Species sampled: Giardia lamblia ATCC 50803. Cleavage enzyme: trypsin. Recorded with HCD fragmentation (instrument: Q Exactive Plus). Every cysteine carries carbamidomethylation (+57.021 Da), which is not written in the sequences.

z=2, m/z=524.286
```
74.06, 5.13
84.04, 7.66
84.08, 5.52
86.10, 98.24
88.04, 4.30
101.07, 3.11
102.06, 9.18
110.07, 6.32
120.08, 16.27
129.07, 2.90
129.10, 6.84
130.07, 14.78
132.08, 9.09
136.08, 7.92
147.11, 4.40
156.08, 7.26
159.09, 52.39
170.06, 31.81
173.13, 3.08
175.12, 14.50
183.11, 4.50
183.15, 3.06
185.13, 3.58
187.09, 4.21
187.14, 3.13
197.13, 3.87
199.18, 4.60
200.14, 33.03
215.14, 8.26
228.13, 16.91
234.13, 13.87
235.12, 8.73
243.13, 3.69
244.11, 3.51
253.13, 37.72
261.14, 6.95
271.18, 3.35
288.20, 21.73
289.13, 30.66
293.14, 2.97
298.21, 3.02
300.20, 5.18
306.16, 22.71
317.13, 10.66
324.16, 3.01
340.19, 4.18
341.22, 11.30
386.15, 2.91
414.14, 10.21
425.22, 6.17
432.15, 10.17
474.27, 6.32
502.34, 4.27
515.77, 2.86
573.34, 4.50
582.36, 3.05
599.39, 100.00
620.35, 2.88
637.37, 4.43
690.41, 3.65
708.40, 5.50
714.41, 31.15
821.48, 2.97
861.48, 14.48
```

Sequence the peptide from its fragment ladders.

A neutral mass of 1046.557 Da follows from the precursor at m/z 524.286 with charge 2+.

The y series goes from the C-terminus, and its starting value is water plus a proton (19.018):
y1 175.12: +156.10 = R
y2 288.20: +113.08 = L/I
y4 502.34: +214.14 = perhaps L/I + T (order unknown)
y5 599.39: +97.05 = P
y6 714.41: +115.02 = D
y7 861.48: +147.07 = F
From the last y ion up to MH+: 186.08 = W

Together the steps give WFDP[214.14]LR, with each open stretch written as its mass. Leu and Ile weigh the same, so both are written L.

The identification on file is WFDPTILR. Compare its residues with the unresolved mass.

214.14 Da is TI, whose residues add up to 214.132.
Its calculated mass is 1046.555 Da, and the precursor gives 1046.557.

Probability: 0.99
Ion assignments: 175.12 y1, 288.20 y2, 502.34 y4, 599.39 y5, 300.20 y5(2+), 714.41 y6, 861.48 y7, 271.18 y2-NH3, 582.36 y5-NH3, 306.16 a2, 515.77 precursor-NH3(2+), 187.14 internal-TI-CO, 197.13 internal-TI-H2O, 215.14 internal-TI, 74.06 imm(T), 86.10 imm(L/I), 88.04 imm(D), 120.08 imm(F), 159.09 imm(W)